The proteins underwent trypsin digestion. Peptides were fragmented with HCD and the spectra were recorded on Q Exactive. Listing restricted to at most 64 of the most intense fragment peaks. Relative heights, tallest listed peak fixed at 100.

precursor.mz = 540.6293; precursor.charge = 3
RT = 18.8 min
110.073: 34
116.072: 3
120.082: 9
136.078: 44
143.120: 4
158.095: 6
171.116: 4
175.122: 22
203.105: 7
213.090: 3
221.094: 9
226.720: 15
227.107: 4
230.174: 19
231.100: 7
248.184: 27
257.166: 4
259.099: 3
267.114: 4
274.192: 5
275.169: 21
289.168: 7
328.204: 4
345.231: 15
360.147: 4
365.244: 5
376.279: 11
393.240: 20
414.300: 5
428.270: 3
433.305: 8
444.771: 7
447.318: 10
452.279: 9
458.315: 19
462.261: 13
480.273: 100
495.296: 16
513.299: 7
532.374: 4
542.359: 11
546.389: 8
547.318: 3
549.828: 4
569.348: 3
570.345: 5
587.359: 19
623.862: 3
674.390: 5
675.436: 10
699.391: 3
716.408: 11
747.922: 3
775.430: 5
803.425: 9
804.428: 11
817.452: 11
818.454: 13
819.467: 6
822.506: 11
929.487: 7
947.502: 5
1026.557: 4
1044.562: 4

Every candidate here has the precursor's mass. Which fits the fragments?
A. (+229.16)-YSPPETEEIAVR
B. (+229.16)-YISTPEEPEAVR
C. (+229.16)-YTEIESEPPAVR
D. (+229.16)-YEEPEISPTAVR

Answer: A

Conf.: very strong, 99%
Annotation:
imm. Y	136.078
internal-AV-CO	143.120
y1-NH3	158.095
internal-AV	171.116
y1	175.122
internal-ET-CO	203.105
internal-ET-H2O	213.090
internal-PE	227.107
intact tag	230.174
internal-ET	231.100
y2-NH3	257.166
internal-EE	259.099
y2	274.192
y3-NH3	328.204
y3	345.231
internal-ETE	360.147
a1	365.244
b1	393.240
a2	452.279
y4	458.315
b2-H2O	462.261
b2	480.273
y5-H2O	569.348
y5	587.359
y6	716.408
a5	775.430
b5	803.425
y7	817.452